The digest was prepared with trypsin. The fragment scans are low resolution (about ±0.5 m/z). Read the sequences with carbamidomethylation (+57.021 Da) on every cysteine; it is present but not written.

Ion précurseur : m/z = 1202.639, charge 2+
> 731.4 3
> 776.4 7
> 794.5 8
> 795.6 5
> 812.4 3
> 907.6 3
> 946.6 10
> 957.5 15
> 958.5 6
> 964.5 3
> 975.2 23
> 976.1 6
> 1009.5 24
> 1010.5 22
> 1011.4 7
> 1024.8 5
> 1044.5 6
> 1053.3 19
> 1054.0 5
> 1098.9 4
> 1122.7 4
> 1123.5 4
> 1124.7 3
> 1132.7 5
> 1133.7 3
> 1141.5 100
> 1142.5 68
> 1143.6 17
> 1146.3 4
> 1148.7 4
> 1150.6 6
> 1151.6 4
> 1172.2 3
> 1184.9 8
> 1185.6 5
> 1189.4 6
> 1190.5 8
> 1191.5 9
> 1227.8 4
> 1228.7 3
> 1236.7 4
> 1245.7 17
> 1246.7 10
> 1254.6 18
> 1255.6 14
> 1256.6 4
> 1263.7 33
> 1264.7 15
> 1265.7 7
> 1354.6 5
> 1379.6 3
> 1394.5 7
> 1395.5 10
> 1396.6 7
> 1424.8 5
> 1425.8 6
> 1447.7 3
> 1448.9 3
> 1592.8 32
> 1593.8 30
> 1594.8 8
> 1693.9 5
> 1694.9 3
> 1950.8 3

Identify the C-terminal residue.
R (arginine).

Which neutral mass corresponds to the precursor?
The value is 2403.263 Da, the product of (m/z − 1.00728) and 2.

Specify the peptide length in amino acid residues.
Peptide length = 22 residues.

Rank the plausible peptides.
LWGVGPTTPAGLIPSPELQEWR (firm)

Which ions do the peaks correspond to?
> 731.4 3 [y5]
> 776.4 7 [?]
> 794.5 8 [b8-H2O]
> 795.6 5 [b8-H2O M+1]
> 812.4 3 [b8]
> 907.6 3 [?]
> 946.6 10 [y17²⁺]
> 957.5 15 [y7]
> 958.5 6 [y7 M+1]
> 964.5 3 [?]
> 975.2 23 [y18²⁺]
> 976.1 6 [?]
> 1009.5 24 [a11]
> 1010.5 22 [?]
> 1011.4 7 [?]
> 1024.8 5 [?]
> 1044.5 6 [y8]
> 1053.3 19 [y20²⁺]
> 1054.0 5 [?]
> 1098.9 4 [?]
> 1122.7 4 [?]
> 1123.5 4 [?]
> 1124.7 3 [?]
> 1132.7 5 [b12-H2O]
> 1133.7 3 [b12-H2O M+1]
> 1141.5 100 [y9]
> 1142.5 68 [y9 M+1]
> 1143.6 17 [?]
> 1146.3 4 [?]
> 1148.7 4 [?]
> 1150.6 6 [b12]
> 1151.6 4 [b12 M+1]
> 1172.2 3 [?]
> 1184.9 8 [?]
> 1185.6 5 [?]
> 1189.4 6 [?]
> 1190.5 8 [?]
> 1191.5 9 [?]
> 1227.8 4 [?]
> 1228.7 3 [?]
> 1236.7 4 [y10-H2O]
> 1245.7 17 [b13-H2O]
> 1246.7 10 [b13-H2O M+1]
> 1254.6 18 [y10]
> 1255.6 14 [y10 M+1]
> 1256.6 4 [?]
> 1263.7 33 [b13]
> 1264.7 15 [b13 M+1]
> 1265.7 7 [?]
> 1354.6 5 [?]
> 1379.6 3 [?]
> 1394.5 7 [?]
> 1395.5 10 [?]
> 1396.6 7 [?]
> 1424.8 5 [y12]
> 1425.8 6 [?]
> 1447.7 3 [b15]
> 1448.9 3 [?]
> 1592.8 32 [y14]
> 1593.8 30 [y14 M+1]
> 1594.8 8 [?]
> 1693.9 5 [y15]
> 1694.9 3 [y15 M+1]
> 1950.8 3 [?]